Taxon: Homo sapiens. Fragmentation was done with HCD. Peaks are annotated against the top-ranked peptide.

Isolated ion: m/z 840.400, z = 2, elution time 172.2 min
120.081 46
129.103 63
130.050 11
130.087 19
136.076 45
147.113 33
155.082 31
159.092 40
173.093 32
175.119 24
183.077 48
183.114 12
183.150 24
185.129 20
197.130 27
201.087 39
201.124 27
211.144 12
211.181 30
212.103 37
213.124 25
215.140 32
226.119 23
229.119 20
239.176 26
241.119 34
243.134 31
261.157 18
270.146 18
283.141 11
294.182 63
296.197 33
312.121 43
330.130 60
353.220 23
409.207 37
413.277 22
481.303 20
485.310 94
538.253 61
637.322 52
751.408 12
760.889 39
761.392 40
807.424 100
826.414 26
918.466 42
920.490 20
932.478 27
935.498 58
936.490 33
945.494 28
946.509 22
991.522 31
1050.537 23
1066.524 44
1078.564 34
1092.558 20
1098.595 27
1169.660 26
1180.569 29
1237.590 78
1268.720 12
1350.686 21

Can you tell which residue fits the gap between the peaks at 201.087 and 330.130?
With a residue mass of 129.043, glutamate (E) matches the gap of 129.043.

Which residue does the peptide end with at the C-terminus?
Lysine, symbol K.

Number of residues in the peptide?
15 residues long.

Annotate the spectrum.
y1 +K at 147.113, y2 +F at 294.182, y3 +D at 409.207, y4 +E at 538.253, y5 +V at 637.322, y7 +GL at 807.424, y8 +Q at 935.498, y9 +M at 1066.524, y10 +N at 1180.569, y11 +G at 1237.590, y12 +L at 1350.686, b2 +EA at 201.087, b3 +E at 330.130, y1-H2O at 129.103, y1-NH3 at 130.087, y8-NH3 at 918.466, b2-H2O at 183.077, b3-H2O at 312.121, a2 at 173.093, int VE-CO at 201.124, int EL-CO at 215.140, int VE at 229.119, int EL at 243.134, imm F at 120.081

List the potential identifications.
1) EAELGNMQGLVEDFK | 99%

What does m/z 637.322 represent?
The signal at m/z 637.322 is annotated y5: the last 5 residues (VEDFK), charge 1+.

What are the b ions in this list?
b2 and b3.

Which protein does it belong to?
Keratin, type II cytoskeletal 8 (KRT8, P05787), residues 162 to 176.